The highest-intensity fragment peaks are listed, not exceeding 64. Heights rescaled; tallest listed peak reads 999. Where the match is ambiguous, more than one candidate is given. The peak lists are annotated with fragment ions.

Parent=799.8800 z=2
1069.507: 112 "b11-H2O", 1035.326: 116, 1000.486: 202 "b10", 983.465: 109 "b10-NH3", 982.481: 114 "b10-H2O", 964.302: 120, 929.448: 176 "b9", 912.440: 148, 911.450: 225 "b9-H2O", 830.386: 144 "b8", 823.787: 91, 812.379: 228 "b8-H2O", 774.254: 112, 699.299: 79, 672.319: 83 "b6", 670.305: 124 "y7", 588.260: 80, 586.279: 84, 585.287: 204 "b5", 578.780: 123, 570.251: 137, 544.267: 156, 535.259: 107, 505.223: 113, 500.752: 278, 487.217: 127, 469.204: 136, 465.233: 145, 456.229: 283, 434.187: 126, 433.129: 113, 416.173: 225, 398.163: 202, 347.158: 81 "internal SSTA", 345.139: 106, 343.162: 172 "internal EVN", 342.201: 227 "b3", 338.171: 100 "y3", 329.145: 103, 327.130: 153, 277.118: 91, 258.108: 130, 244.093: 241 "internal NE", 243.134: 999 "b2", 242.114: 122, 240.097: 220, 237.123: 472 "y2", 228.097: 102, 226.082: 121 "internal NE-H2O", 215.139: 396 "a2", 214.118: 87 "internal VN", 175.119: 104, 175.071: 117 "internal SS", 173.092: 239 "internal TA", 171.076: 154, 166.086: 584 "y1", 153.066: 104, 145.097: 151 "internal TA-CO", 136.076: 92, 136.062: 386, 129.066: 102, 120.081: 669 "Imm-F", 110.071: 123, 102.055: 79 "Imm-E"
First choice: IEVNESGTVASSSTAF [very high, 99%]
Formula: C67H107N17O28
Error: -1.1 ppm
Specificity: one end was not made by the enzyme
Residues the ladder does not order: I1-E2, N4-E5, G7-T8

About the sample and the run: Proteins were proteolysed with trypsin. The spectra were recorded on Q Exactive.